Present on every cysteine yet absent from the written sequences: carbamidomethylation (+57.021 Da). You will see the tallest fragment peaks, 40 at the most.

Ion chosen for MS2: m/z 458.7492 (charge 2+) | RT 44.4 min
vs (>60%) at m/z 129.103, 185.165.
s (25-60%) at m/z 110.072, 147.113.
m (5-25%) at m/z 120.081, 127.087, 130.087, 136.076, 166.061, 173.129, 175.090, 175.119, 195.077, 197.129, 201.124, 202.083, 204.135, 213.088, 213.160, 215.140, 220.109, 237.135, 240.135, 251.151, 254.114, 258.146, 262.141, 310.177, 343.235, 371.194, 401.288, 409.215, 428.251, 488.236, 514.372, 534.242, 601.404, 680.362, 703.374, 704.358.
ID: VHLEQYK
Confidence: firm, 98%
Modified residues: none
Elemental formula: C42H65N11O12
Monoisotopic mass: 915.4814 Da
Error: +2.6 ppm
Intensity explained: 40%
Backbone bonds with an ion: 5 of 6
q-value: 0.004
Organism: Fusobacterium nucleatum
Measured neutral mass: 915.484 Da
Peptide ends: one end was not made by the enzyme
Order taken from the database: L3-E4
Ion assignments:
147.113  y1
310.177  y2
680.362  y5
409.215  y6 2+
237.135  b2
240.135  b4 2+
129.103  y1-H2O
130.087  y1-NH3
371.194  internal LEQ
110.072  Imm-H
136.076  Imm-Y

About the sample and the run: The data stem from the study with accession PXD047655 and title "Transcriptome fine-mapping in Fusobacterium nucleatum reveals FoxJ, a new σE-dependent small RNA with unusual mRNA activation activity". Sample source (organism): Fusobacterium nucleatum subsp. nucleatum ATCC 23726. Protein cleavage by trypsin. Spectra were acquired by HCD fragmentation; the instrument was Orbitrap Fusion.